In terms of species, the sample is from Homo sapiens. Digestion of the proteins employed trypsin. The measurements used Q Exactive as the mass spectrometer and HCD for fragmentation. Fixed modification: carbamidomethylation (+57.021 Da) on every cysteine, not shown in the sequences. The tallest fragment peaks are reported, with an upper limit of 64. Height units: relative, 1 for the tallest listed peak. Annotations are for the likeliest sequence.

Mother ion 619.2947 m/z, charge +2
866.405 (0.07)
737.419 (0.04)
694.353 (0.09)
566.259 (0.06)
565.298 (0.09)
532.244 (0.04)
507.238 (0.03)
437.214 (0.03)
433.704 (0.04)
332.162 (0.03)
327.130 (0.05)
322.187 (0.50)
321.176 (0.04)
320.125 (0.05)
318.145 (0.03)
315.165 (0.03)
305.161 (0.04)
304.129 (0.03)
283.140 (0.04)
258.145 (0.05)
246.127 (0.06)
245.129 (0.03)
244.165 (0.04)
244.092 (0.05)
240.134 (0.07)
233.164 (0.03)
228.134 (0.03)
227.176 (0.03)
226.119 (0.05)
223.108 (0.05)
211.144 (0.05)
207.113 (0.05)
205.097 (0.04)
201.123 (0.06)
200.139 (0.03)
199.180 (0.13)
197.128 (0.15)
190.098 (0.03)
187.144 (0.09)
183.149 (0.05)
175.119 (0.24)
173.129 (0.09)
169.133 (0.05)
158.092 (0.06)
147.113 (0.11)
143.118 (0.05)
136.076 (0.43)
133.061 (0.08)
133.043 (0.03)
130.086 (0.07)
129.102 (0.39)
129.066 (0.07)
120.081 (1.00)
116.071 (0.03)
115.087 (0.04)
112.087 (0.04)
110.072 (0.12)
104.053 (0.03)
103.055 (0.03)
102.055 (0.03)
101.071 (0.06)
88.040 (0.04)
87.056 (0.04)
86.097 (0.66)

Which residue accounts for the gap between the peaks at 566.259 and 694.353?
Delta = 128.094; match: lysine (K) (residue mass 128.095).

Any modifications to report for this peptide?
Yes; cyclisation to pyroglutamate on the N-terminus.

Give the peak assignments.
y1 +R at 175.119, y2 +F at 322.187, y3 +D at 437.214, y4 +E at 566.259, y5 +K at 694.353, y7 +GD at 866.405, y7++ at 433.704, y8++ +F at 507.238, b9++ at 532.244, y1-NH3 at 158.092, y2-NH3 at 305.161, b2-H2O at 207.113, a2 at 197.128, int. FG at 205.097, int. KE-H2O at 240.134, int. KE at 258.145, int. FGD at 320.125, imm(L/I) at 86.097, imm(D) at 88.040, imm(Q) at 101.071, imm(E) at 102.055, imm(R-NH3) at 112.087, imm(F) at 120.081

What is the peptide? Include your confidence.
(pyro)-QIFGDKEDFR
Estimated confidence: 0.99